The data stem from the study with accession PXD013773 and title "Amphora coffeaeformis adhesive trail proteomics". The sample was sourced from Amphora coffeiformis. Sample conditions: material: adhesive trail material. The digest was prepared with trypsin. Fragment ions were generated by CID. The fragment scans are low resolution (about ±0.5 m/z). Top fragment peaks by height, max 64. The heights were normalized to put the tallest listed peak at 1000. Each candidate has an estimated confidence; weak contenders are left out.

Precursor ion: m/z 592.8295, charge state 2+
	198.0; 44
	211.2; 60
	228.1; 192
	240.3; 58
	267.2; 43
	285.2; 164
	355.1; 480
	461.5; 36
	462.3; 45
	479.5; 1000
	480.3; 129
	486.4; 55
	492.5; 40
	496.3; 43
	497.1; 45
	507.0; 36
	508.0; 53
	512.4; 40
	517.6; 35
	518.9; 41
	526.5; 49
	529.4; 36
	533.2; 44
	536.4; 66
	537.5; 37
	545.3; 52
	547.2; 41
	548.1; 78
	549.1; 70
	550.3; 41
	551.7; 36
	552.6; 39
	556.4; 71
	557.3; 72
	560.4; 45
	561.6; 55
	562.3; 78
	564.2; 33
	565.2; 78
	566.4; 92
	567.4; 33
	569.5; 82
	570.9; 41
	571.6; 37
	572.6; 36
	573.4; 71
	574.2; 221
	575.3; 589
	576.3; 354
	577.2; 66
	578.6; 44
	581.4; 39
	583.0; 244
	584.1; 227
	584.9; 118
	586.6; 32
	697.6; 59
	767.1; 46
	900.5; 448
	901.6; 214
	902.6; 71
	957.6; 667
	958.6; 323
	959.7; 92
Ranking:
1. LNPD[Carbamidomethyl]LLEVSK: outside chance
Neutral mass: 1183.644 Da
Ions assigned: 462.3 -> y4, 575.3 -> y5, 957.6 -> y8, 479.5 -> y8++, 228.1 -> b2, 497.1 -> b4, 557.3 -> y5-H2O, 211.2 -> b2-NH3, 958.6 -> y8 isotope